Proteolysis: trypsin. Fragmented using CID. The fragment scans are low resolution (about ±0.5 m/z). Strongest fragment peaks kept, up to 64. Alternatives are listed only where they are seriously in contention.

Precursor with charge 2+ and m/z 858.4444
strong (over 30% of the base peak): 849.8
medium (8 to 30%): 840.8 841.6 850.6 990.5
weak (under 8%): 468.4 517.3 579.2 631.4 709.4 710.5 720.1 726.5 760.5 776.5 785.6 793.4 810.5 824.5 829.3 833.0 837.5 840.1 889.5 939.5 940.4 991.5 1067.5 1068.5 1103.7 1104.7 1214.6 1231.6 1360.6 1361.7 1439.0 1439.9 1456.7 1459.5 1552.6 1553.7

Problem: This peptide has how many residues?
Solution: A total of 14 residues.

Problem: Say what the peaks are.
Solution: y4 at 517.3 | y5 +N at 631.4 | y6 +E at 760.5 | y7 +E at 889.5 | y8 +T at 990.5 | y9 +L at 1103.7 | y10 +Q at 1231.6 | y11 +E at 1360.6 | b12 at 1456.7 | b4-NH3 at 468.4 | b6-NH3 at 709.4 | b12-NH3 at 1439.9 | precursor-H2O++ at 849.8 | b6-NH3 isotope at 710.5 | y8 isotope at 991.5 | y9 isotope at 1104.7 | y11 isotope at 1361.7

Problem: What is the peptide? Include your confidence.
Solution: QKVEQLTEENQELK
Match confidence: 0.99

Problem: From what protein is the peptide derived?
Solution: c-Myc-binding protein (CGI_10002799, K1PTC2), residues 76 to 89; the same sequence is also encoded elsewhere (other genes: 1).